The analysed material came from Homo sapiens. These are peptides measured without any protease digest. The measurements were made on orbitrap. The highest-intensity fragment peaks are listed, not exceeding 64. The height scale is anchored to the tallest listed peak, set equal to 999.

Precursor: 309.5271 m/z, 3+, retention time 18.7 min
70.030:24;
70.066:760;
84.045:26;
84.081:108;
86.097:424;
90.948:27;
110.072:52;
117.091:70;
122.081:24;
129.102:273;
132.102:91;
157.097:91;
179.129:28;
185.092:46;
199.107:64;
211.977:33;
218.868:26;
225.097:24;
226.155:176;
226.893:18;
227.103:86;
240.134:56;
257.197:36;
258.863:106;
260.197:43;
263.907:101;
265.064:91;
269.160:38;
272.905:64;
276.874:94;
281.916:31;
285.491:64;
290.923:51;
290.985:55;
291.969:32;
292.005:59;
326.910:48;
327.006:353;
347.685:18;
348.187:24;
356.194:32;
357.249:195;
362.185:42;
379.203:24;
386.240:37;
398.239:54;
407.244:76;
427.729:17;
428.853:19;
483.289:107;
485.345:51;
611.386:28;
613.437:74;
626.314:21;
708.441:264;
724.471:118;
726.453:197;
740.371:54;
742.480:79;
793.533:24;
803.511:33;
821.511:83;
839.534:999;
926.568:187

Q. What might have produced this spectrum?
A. SPEKKPKI [0.99]

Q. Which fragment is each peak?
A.
70.07	imm P
84.05	imm E-H2O
84.08	imm K-NH3
86.10	imm L/I
132.10	y(1)+
157.10	a(2)+
179.13	y(3)++
185.09	b(2)+
199.11	internal PE-CO
226.16	internal KP
227.10	internal PE
257.20	internal KK
260.20	y(2)+
357.25	y(3)+
386.24	internal EKK
398.24	b(7)++
483.29	internal PEKK
485.35	y(4)+
613.44	y(5)+
708.44	internal PEKKPK
724.47	y(6)-H2O+
742.48	y(6)+
839.53	y(7)+
926.57	p+

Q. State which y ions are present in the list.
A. y1, y2, y3, y4, y5, y6 and y7.